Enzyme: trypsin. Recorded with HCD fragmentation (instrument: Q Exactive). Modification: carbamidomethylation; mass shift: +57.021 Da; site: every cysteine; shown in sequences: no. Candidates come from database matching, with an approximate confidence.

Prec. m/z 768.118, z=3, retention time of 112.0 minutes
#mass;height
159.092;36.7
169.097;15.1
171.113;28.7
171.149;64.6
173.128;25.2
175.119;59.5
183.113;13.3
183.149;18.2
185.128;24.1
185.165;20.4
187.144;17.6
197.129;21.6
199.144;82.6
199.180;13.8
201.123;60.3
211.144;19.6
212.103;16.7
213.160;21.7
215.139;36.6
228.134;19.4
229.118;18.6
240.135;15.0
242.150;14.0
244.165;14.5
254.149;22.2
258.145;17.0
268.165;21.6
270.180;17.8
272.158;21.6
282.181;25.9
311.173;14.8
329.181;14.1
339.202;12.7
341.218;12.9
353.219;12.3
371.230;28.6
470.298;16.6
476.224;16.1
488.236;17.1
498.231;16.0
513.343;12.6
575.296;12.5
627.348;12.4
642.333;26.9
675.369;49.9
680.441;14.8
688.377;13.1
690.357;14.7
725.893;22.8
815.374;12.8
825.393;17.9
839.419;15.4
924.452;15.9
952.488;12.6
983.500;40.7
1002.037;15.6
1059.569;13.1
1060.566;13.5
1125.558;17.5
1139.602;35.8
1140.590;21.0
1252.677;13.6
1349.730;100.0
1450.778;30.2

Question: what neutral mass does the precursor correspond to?
Multiplying (m/z − 1.00728) by 3 gives a neutral mass of 2301.332 Da.

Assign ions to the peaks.
- imm W, 159.092
- a(2)+, 171.149
- y(1)+, 175.119
- b(2)+, 199.144
- internal GIG, 228.134
- internal VGT-H2O, 240.135
- internal ITG-H2O, 254.149
- internal VGT, 258.145
- internal PLG, 268.165
- internal GLV, 270.180
- internal ITG, 272.158
- internal TGIG, 329.181
- internal GIGL, 341.218
- internal VITG, 371.230
- b(5)+, 470.298
- y(3)+, 476.224
- y(4)+, 575.296
- y(12)++, 675.369
- y(5)+, 688.377
- y(13)++, 725.893
- y(8)+, 983.500
- y(10)+, 1139.602
- y(11)+, 1252.677
- y(12)+, 1349.730
- y(13)+, 1450.778

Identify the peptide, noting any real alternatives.
VVITGIGLVTPLGVGTHLVWDR, probability 0.99

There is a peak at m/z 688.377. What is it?
Identity of m/z 688.377: y(5)+ - the last 5 residues (LVWDR), charge 1+.

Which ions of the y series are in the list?
y1, y3, y4, y5, y8, y10, y11, y12 and y13.

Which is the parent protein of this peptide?
3-oxoacyl-[acyl-carrier-protein] synthase, mitochondrial (OXSM, Q9NWU1), residues 44 to 65.